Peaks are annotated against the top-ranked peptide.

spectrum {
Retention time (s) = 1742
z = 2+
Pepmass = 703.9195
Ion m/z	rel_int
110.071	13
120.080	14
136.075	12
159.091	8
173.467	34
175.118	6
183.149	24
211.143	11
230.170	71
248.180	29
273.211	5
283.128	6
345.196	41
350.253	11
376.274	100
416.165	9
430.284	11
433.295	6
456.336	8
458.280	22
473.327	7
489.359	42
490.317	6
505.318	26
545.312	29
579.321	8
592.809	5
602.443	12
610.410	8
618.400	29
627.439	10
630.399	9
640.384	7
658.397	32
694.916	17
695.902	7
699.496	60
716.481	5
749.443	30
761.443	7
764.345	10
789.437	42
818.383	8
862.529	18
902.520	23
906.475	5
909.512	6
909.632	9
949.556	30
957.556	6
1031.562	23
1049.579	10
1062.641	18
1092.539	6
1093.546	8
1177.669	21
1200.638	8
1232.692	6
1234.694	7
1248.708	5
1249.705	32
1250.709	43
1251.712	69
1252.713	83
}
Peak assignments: 376.274 (y1), 505.318 (y2), 618.400 (y3), 749.443 (y4), 949.556 (y6), 458.280 (b2), 658.397 (b4), 789.437 (b5), 902.520 (b6), 1031.562 (b7), 640.384 (b4-H2O), 430.284 (a2), 630.399 (a4), 761.443 (a5), 694.916 (precursor-H2O^2), 230.170 (intact tag)
Best match: [+229.1629]-EVVTMLEK[+229.1629] (98%)
Modifications: a TMT 6/10/11-plex tag on the N-terminus and a TMT 6/10/11-plex tag on K8
Intensity explained: 37%
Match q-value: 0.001
Stretches of unproven order: E1-V2, V3-T4

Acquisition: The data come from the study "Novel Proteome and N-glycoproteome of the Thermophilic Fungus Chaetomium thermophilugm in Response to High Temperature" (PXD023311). The sample comes from Thermochaetoides thermophila. The sample: strain: CGMCC 3.17990; material: mycelium; medium: CCM medium; time: 3 days growth; temperature: 30, 50 and 55 °C mixed in one TMT set; fraction: 6. Protein cleavage by trypsin. Setup: Q Exactive Plus, HCD.